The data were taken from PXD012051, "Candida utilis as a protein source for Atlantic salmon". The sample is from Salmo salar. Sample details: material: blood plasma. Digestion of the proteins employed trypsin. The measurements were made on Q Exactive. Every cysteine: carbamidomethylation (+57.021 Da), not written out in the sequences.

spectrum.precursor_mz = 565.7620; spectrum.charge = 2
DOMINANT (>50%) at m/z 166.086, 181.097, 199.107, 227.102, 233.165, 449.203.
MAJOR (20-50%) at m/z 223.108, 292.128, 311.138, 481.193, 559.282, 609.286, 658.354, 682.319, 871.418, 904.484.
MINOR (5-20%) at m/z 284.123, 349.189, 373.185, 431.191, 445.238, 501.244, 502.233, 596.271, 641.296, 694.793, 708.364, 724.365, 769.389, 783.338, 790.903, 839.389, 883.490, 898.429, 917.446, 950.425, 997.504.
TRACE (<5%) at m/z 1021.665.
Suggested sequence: YQDKFPEGF
Probability correct: 0.99
Alternatives: none found
Calculated monoisotopic mass: 1129.5080 Da
Precursor error: +1.3 ppm
Explained intensity: 32%
Cleavages seen: 6 of 8
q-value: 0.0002
Species: Salmo salar
Peptide ends: one end was not made by the enzyme
Order taken from the database: Y1-Q2, P6-E7
Assigned peaks: y1 166.086 | y2 223.108 | int. PEG 284.123 | b2 292.128 | y4-H2O 431.191 | y4 449.203 | y5 596.271 | b5 682.319 | y6 724.365 | y7 839.389 | y8-NH3 950.425